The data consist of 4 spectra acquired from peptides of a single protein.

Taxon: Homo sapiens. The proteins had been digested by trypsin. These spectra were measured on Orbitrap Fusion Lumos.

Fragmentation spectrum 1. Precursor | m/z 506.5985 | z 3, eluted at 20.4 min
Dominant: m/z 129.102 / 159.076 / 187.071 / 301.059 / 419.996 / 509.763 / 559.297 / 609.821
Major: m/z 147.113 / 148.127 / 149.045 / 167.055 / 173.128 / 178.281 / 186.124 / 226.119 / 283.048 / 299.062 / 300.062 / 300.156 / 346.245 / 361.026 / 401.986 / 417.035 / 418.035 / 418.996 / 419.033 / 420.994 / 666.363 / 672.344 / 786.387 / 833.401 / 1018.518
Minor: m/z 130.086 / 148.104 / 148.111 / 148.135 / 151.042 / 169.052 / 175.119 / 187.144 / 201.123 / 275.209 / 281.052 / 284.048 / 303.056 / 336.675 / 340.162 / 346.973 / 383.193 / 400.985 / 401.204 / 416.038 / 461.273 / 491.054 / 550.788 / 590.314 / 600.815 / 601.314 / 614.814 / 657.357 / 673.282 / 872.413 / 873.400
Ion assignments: [(129.102, "y1-H2O"), (130.086, "y1-NH3"), (147.113, "y1"), (159.076, "a2"), (187.071, "b2"), (275.209, "y2"), (300.156, "b3"), (346.245, "y3"), (383.193, "b4-H2O"), (401.204, "b4"), (461.273, "y4"), (509.763, "y9++"), (550.788, "y10-NH3++"), (559.297, "y10++"), (590.314, "y5"), (600.815, "y11-H2O++"), (601.314, "y11-H2O++ isotope"), (609.821, "y11++"), (657.357, "y12-H2O++"), (666.363, "y12++"), (833.401, "y7"), (1018.518, "y9")]
Top hit: DALTVGKNEEDAKK
Probability: 99%

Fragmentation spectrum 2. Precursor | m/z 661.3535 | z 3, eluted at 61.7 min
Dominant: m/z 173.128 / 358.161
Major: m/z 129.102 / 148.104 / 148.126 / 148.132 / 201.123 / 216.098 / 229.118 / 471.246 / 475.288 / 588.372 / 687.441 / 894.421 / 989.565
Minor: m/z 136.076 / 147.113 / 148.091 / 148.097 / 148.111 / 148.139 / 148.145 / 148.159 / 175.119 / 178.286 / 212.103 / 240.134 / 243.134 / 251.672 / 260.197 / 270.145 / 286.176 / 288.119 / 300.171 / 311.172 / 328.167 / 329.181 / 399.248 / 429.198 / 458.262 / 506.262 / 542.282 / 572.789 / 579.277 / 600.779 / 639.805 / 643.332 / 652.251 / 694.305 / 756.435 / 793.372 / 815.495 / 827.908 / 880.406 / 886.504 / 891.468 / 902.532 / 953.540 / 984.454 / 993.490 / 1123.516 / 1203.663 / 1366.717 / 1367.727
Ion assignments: [(129.102, "y1-H2O"), (136.076, "imm. Y"), (147.113, "y1"), (173.128, "a2"), (201.123, "b2"), (216.098, "int. SQ"), (260.197, "y2"), (270.145, "b3-H2O"), (286.176, "y5-NH3++"), (288.119, "int. SAE"), (311.172, "int. AEK-H2O"), (329.181, "int. AEK"), (399.248, "y7-H2O++"), (458.262, "y4-NH3"), (475.288, "y4"), (506.262, "int. KYDV"), (588.372, "y5"), (687.441, "y6"), (815.495, "y7"), (891.468, "y16++"), (894.421, "b8"), (902.532, "y8"), (989.565, "y9"), (993.490, "b9"), (1203.663, "y11"), (1366.717, "y12"), (1367.727, "y12 isotope")]
Top hit: SLSAEKYDVSSQVISQLK
Probability: 99%

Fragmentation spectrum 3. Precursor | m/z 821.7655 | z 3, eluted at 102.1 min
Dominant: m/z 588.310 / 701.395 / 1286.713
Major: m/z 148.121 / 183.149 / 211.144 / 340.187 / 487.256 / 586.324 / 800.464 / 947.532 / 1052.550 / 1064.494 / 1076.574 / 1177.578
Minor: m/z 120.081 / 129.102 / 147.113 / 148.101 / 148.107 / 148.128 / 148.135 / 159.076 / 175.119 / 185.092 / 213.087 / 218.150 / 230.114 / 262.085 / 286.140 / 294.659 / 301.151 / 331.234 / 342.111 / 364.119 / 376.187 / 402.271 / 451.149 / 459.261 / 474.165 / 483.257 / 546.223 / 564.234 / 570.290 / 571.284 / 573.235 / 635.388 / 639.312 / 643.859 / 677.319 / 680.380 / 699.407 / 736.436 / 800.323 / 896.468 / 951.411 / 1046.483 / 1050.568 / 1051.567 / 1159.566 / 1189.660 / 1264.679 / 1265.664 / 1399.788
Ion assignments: [(120.081, "imm. F"), (159.076, "b2"), (175.119, "y1"), (183.149, "int. IP-CO"), (211.144, "int. IP"), (230.114, "b3"), (286.140, "int. PTS"), (294.659, "y5++"), (301.151, "b4"), (340.187, "int. PIE"), (364.119, "int. SM(ox)E"), (376.187, "int. EFV"), (451.149, "int. SSM(ox)E"), (483.257, "b6-H2O"), (487.256, "int. PIEF"), (570.290, "b7-H2O"), (571.284, "y5-NH3"), (586.324, "y10-H2O++"), (643.859, "y11++"), (699.407, "int. PIEFVL"), (701.395, "y6"), (800.464, "y7"), (947.532, "y8"), (951.411, "b10"), (1046.483, "b11-H2O"), (1064.494, "b11"), (1076.574, "y9"), (1159.566, "b12-H2O"), (1177.578, "b12"), (1189.660, "y10"), (1286.713, "y11"), (1399.788, "y12")]
Top hit: SAAASLSSM(ox)ELIPIEFVLPTSQR
Probability: 99%

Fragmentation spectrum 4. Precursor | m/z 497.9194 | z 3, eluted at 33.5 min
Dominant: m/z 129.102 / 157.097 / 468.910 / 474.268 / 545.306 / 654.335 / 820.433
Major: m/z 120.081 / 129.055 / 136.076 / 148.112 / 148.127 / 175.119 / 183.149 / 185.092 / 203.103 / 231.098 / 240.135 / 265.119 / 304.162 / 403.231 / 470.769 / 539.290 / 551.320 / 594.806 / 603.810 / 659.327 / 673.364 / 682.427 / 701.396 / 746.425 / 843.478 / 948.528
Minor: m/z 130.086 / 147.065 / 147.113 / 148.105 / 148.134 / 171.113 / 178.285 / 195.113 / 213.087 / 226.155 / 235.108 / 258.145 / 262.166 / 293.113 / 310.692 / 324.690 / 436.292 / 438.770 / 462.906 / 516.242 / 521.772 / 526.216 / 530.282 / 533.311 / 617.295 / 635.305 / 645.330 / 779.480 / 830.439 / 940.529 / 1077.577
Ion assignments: [(120.081, "imm. F"), (157.097, "a2"), (171.113, "int. AV"), (175.119, "y1"), (185.092, "b2"), (203.103, "int. TE-CO"), (213.087, "int. TE-H2O"), (231.098, "int. TE"), (258.145, "a3"), (304.162, "y2"), (403.231, "y3"), (468.910, "y12+++"), (474.268, "y4"), (526.216, "b5-H2O"), (530.282, "y9-H2O++"), (539.290, "y9++"), (545.306, "y5"), (603.810, "y10++"), (645.330, "y11-H2O++"), (654.335, "y11++"), (659.327, "b12++"), (673.364, "y6"), (820.433, "y7"), (948.528, "y8"), (1077.577, "y9")]
Top hit: SPTEEKFQAAVER
Probability: 99%

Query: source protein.
Phosphatidylinositol 4,5-bisphosphate 3-kinase catalytic subunit gamma isoform (PIK3CG, P48736).

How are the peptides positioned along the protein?
SAAASLSSMELIPIEFVLPTSQR (27-49), SLSAEKYDVSSQVISQLK (751-768), SPTEEKFQAAVER (915-927), DALTVGKNEEDAKK (1053-1066).

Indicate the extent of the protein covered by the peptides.
They cover 6% of the protein, 68 of its 1102 residues.